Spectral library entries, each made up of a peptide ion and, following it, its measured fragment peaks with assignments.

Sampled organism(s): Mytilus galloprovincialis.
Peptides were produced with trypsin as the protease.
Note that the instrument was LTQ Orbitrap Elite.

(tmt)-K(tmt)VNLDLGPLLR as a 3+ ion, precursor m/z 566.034
110.071,0.113
120.081,0.096
123.426,0.051
134.627,0.055
155.082,0.050
158.092,0.074 <y1-NH3>
169.961,0.057
175.119,0.409 <y1>
183.149,0.087
207.722,0.045
213.873,0.047
230.170,0.383 <tag ion>
253.225,0.819
255.248,0.054
257.255,1.000
259.261,0.082
259.274,0.857
271.176,0.082 <y2-NH3>
274.296,0.046
288.430,0.064
300.784,0.056
345.057,0.049
376.274,0.066
382.337,0.055
459.343,0.047
460.667,0.064
467.778,0.052
498.339,0.102 <y4>
522.923,0.069
538.336,0.052 <y5-NH3>
539.165,0.056
555.360,0.203 <y5>
578.661,0.066
585.874,0.079
648.905,0.056
663.218,0.057
668.446,0.559 <y6>
679.023,0.066
723.079,0.079
737.817,0.081
762.885,0.077
766.454,0.094 <y7-NH3>
778.996,0.087
782.891,0.064
783.465,0.184 <y7>
871.521,0.138
872.400,0.068
917.101,0.064
1010.594,0.185 <y9>
1041.927,0.074
1109.663,0.280 <y10>
1129.462,0.071
1129.580,0.068
1199.743,0.083
1363.816,0.077
1379.826,0.142
1381.828,0.234
1387.852,0.177
1449.169,0.089
1464.639,0.091
1470.426,0.082
1537.953,0.091
1633.511,0.097
1654.189,0.101
Probability: 99%

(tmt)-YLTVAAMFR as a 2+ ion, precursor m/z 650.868
104.053,0.060 <immonium M>
110.071,0.130
112.087,0.040 <immonium R-NH3>
115.086,0.032
120.081,0.267 <immonium F>
136.076,0.073 <immonium Y>
158.092,0.106 <y1-NH3>
173.150,0.035
175.090,0.032
175.119,0.342 <y1>
175.156,0.033
186.153,0.032
188.160,0.061
190.098,0.048
201.124,0.037
217.134,0.029
230.170,0.600 <tag ion>
242.150,0.032 <internal-VAA>
251.121,0.029
253.241,0.737
255.248,0.074
257.255,0.723
259.274,0.625
272.161,0.045 <internal-TVA>
279.117,0.044
296.198,0.029
305.160,0.172 <y2-NH3>
322.187,0.052 <y2>
343.197,0.036 <internal-TVAA>
360.190,0.028
365.238,0.157 <a1>
376.275,0.024
385.246,0.041 <internal-LTVA>
393.233,0.204 <b1>
436.201,0.056 <y3-NH3>
506.316,0.134 <b2>
515.340,0.053
589.354,0.077 <b3-H2O>
595.303,0.082 <y5>
599.143,0.026
607.364,0.291 <b3>
678.441,0.069 <a4>
688.425,0.024 <b4-H2O>
689.763,0.026
694.370,0.064 <y6>
706.433,0.308 <b4>
776.194,0.025
777.470,0.556 <b5>
795.417,0.206 <y7>
802.584,0.025
848.508,0.364 <b6>
908.502,0.294 <y8>
952.549,0.044
979.540,0.054 <b7>
1062.694,0.029
1071.565,0.246
1099.574,0.121
1126.575,0.047
1128.590,0.074
1142.599,0.212
1143.602,1.000
1146.609,0.615
1199.755,0.035
1221.911,0.030
Probability: 99%

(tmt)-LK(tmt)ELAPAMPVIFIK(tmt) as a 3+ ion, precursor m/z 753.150
110.071,0.151
120.081,0.146 <immonium F>
141.102,0.101
169.097,0.112
169.134,0.313
197.128,0.263
230.170,0.562 <tag ion>
248.180,0.226
253.242,0.878
257.255,0.681
259.274,0.962
277.306,0.072
310.213,0.176 <internal-PVI>
351.547,0.071
376.276,0.521 <y1>
457.280,0.094 <internal-PVIF>
473.330,0.115
483.087,0.087
489.360,0.511 <y2>
550.509,0.070
591.385,0.084 <b7^2>
596.990,0.072
632.396,0.137
636.429,1.000 <y3>
653.875,0.068
670.325,0.069
712.387,0.078
749.511,0.554 <y4>
801.557,0.122 <a3>
829.559,0.400 <b3>
844.476,0.585
848.585,0.151 <y5>
872.443,0.094
914.647,0.150 <a4>
942.639,0.329 <b4>
945.629,0.634 <y6>
957.563,0.233
973.591,0.075
996.635,0.081
1013.673,0.539 <b5>
1026.655,0.091
1056.627,0.071
1066.538,0.106
1095.062,0.082
1150.123,0.086
1154.765,0.085
1181.759,0.541 <b7>
1209.217,0.084
1243.166,0.096
1289.827,0.089
1312.805,0.161 <b8>
1313.798,0.216 <b8 M+1>
1392.313,0.095
1421.948,0.137
1452.648,0.095
1461.327,0.093
1523.853,0.089
1526.570,0.121
1635.291,0.096
1732.794,0.107
1733.559,0.108
1869.124,0.101
1975.276,0.106
1975.537,0.107
Probability: 99%